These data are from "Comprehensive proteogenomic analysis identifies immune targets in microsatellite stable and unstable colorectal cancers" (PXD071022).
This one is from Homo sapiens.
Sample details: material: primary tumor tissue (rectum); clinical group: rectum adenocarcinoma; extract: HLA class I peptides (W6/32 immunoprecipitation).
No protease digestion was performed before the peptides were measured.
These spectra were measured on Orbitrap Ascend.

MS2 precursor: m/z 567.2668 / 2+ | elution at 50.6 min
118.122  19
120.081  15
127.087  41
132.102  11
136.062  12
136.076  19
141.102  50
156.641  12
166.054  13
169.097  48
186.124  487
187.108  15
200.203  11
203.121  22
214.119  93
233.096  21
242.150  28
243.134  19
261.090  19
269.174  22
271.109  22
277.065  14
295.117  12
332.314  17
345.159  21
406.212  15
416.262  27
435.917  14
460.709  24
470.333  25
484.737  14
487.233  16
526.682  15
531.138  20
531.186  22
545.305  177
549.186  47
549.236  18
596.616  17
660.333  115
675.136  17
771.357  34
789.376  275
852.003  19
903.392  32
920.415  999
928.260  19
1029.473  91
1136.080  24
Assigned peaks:
mz,ion
132.102,y1
416.262,y3
545.305,y4
660.333,y5
789.376,y6
920.415,y7
460.709,y7 2+
214.119,b2
345.159,b3
242.150,y2-H2O
243.134,y2-NH3
771.357,y6-H2O
903.392,y7-NH3
186.124,a2
233.096,ME-CO internal
261.090,ME internal
Match: NVMEDERQL (confidence 0.99)
Modifications: none
Precursor mass error: +0.7 ppm
Explained intensity: 76%
Bonds covered: 6 of 8
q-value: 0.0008
Measured neutral mass: 1132.519 Da
Order not fixed by the main ion series: N1-V2, R7-Q8